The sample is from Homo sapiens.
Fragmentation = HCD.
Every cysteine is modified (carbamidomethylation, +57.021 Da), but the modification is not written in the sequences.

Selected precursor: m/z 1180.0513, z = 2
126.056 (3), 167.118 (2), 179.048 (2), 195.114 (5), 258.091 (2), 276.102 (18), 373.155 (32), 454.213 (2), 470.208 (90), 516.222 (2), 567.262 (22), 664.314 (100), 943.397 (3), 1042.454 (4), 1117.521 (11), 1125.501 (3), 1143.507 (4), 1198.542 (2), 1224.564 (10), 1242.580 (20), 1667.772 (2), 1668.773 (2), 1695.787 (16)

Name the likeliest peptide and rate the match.
HYTNPSQDVTVPCPVPPPPPC [0.99]

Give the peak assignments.
y1 = 179.048 | y2 = 276.102 | y3 = 373.155 | y4 = 470.208 | y5 = 567.262 | y6 = 664.314 | y10 = 1117.521 | b4 = 516.222 | b8 = 943.397 | b9 = 1042.454 | b10 = 1143.507 | b11 = 1242.580 | b15 = 1695.787 | y2-H2O = 258.091 | b10-H2O = 1125.501 | b11-H2O = 1224.564 | int PP-CO = 167.118 | int PP = 195.114 | int VPCP = 454.213